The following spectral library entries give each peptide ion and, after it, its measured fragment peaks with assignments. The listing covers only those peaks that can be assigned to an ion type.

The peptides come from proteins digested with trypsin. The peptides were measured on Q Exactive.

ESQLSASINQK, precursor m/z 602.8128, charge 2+
84.045	45	immonium E-H2O
84.082	48	immonium K-NH3
86.097	73	immonium L/I
87.056	11	immonium N
101.072	100	immonium Q
102.056	37	a1
129.102	47	y1-H2O
130.087	22	y1-NH3
147.113	36	y1
199.072	12	b2-H2O
217.082	8	b2
275.171	7	y2
327.130	49	b3-H2O
389.214	25	y3
502.299	8	y4
660.368	31	y6
747.400	42	y7
Confidence: 99%

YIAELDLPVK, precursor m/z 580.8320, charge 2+
84.045	1	immonium E-H2O
84.082	5	immonium K-NH3
86.097	47	immonium L/I
102.056	3	immonium E
129.102	8	y1-H2O
130.086	4	y1-NH3
136.076	100	immonium Y
147.113	14	y1
157.134	2	IA-CO internal
169.134	3	PV-CO internal
173.092	2	AE-CO internal
185.129	2	IA internal
197.129	4	PV internal
201.087	5	AE internal
246.182	2	y2
249.160	57	a2
277.155	9	b2
314.171	2	IAE internal
343.234	29	y3
348.192	1	b3
429.198	6	AELD internal
456.318	9	y4
571.345	4	y5
684.429	4	y6
813.473	5	y7
884.509	22	y8
Confidence: 99%

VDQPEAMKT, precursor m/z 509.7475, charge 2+
72.082	100	immonium V
74.061	4	immonium T
84.045	21	immonium E-H2O
84.082	26	immonium K-NH3
88.040	3	immonium D
101.072	70	immonium Q
102.056	14	y1-H2O
120.066	10	y1
187.108	15	a2
215.103	20	b2
248.160	15	y2
298.140	23	PEA internal
343.161	4	b3
429.180	10	PEAM internal
450.238	4	y4
557.275	7	PEAMK internal
676.335	21	y6
787.366	4	y7-NH3
919.421	4	y8
Confidence: 98%